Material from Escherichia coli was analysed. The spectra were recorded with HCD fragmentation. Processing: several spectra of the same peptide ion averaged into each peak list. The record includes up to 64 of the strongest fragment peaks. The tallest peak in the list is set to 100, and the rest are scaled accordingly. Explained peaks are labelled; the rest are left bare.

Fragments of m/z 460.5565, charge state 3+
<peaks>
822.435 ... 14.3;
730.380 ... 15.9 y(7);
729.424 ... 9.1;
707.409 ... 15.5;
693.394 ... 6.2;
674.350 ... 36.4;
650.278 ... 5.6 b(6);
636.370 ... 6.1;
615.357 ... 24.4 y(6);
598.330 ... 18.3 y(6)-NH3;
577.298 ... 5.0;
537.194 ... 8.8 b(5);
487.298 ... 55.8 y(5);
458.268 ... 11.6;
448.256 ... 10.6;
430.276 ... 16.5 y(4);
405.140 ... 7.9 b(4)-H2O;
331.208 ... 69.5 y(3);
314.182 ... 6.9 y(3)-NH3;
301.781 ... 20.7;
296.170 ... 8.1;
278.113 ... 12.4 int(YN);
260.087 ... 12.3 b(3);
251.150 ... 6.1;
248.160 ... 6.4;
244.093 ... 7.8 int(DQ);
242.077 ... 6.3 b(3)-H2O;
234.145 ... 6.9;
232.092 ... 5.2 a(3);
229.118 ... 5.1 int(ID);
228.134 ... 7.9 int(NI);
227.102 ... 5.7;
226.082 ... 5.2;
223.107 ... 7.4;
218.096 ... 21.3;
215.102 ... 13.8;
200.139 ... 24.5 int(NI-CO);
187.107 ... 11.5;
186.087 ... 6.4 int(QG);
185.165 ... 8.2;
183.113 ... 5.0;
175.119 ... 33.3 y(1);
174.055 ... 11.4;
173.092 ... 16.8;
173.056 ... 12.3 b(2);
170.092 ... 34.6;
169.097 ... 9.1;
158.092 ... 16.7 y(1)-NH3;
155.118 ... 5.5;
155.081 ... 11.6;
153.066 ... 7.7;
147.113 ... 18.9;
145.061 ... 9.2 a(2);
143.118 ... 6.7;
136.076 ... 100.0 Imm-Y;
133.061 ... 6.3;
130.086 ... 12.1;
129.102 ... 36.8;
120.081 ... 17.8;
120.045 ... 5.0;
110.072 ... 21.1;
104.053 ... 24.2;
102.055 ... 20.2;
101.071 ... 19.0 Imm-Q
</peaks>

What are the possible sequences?
1. DGSYNIDQGVGVR (0.99)

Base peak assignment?
Assignment for m/z 136.076: Imm-Y, i.e. the immonium ion of tyrosine.